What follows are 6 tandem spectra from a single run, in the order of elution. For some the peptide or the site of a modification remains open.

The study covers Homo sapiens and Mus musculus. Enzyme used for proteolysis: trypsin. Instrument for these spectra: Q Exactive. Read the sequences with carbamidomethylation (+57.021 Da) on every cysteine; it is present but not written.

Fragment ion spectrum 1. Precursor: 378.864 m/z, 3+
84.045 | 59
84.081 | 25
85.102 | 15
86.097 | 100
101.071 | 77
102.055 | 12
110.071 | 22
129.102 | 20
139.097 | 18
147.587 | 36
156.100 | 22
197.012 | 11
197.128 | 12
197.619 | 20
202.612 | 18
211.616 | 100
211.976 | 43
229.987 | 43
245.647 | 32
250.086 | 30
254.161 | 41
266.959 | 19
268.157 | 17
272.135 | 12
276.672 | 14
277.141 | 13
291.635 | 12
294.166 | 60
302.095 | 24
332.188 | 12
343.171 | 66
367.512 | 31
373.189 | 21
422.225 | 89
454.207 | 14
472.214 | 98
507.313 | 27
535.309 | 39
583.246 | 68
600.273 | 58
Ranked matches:
1. RHQLQEAN[Ammonia-loss]R | moderate, 70%
Peak labels:
86.097  imm L/I
211.616  b3++
472.214  y4+
422.225  b3+
101.071  imm Q
583.246  y5-NH3+
343.171  y3+
294.166  b2+
84.045  imm E-H2O
600.273  y5+
535.309  b4+
147.587  b2++
507.313  a4+
110.071  imm H
373.189  prec-NH3+++
202.612  b3-H2O++
268.157  b4++
454.207  y4-H2O+
277.141  b2-NH3+
291.635  y5-H2O++
332.188  b5++
272.135  y2+
102.055  imm E

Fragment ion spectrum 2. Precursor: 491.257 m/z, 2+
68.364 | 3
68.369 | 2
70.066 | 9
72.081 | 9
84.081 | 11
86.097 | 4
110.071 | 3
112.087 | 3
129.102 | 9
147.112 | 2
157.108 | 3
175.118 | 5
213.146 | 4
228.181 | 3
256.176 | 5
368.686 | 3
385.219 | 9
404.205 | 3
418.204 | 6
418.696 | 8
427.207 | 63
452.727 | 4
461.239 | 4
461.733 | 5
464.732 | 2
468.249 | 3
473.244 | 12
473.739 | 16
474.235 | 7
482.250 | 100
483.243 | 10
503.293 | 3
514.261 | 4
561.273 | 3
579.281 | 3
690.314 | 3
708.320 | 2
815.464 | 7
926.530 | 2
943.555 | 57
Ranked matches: no peptide assigned

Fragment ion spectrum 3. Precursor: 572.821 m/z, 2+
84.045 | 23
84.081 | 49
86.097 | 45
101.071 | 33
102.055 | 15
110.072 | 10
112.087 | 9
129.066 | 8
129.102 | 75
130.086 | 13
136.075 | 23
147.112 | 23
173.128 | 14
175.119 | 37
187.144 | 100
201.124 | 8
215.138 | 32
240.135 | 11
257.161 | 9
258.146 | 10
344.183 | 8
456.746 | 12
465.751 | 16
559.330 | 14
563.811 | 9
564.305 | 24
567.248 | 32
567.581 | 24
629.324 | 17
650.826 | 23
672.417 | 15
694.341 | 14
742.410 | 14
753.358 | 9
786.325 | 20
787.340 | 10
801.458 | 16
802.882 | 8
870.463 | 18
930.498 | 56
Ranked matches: unassigned

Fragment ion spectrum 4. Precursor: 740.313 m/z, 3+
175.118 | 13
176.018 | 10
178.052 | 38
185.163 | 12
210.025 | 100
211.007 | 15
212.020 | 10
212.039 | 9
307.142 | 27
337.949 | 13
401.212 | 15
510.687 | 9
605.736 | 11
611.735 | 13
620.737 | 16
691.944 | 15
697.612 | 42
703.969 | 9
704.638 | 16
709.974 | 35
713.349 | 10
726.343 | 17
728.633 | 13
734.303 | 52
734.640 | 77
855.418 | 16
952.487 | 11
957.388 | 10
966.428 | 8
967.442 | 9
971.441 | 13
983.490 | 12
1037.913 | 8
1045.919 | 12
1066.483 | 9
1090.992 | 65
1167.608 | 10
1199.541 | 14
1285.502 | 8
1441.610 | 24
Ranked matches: unidentified

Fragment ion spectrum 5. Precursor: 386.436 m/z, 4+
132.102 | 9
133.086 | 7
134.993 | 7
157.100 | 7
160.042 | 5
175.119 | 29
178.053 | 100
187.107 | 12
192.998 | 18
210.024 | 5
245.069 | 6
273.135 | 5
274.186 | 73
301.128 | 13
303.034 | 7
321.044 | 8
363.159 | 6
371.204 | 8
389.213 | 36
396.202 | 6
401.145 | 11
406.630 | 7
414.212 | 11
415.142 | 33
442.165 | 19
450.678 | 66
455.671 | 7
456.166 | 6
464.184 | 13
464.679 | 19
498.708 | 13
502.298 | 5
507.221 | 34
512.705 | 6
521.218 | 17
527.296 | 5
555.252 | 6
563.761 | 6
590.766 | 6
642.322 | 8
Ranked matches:
1. QNQEYQVLLDVR with a calcium ion in place of two protons (+37.947 Da) (unlocalised) | weak, 40%
Peak labels:
274.186  y2+
389.213  y3+
175.119  y1+
371.204  y3-H2O+
502.298  y4+

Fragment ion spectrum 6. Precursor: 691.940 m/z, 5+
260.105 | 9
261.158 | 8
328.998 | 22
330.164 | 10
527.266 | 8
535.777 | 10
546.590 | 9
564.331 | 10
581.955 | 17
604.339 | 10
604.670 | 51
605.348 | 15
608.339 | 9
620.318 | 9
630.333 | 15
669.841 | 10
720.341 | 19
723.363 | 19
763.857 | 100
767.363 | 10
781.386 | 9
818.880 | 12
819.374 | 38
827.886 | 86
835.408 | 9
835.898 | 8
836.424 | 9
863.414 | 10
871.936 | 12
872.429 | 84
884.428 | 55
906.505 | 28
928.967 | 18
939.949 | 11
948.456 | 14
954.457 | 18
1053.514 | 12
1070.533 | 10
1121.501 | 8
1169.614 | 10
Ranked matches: not identified